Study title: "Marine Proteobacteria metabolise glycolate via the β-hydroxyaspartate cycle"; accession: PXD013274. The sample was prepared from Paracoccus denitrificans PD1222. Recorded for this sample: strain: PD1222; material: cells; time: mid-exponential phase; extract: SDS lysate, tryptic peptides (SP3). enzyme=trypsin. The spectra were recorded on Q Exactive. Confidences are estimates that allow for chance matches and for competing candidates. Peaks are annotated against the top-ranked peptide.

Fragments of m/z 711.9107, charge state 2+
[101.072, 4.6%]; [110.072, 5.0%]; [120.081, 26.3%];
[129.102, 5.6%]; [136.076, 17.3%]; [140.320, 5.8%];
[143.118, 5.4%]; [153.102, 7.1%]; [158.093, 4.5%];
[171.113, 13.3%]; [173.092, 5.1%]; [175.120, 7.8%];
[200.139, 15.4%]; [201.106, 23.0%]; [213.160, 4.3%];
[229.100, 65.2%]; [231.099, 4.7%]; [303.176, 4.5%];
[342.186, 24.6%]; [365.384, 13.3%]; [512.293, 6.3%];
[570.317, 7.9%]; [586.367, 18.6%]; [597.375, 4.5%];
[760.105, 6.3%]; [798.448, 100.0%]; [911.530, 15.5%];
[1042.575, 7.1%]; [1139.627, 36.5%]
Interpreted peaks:
143.118	a2
153.102	b2-H2O
158.093	y1-NH3
171.113	b2
175.120	y1
201.106	int. PM-CO
229.100	int. PM
303.176	y3
342.186	int. LPM
512.293	b5
570.317	y11^2
586.367	y6
798.448	y8
911.530	y9
1042.575	y10
1139.627	y11
Putative IDs:
1. LGLPMLPDLAVAGR (confidence 99%)
PTMs: none | Mass error: +0.3 ppm | Share of listed intensity explained: 75% | Bonds covered: 8 of 13 | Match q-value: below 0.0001 | Species: Paracoccus denitrificans | Precursor neutral mass: 1421.807 Da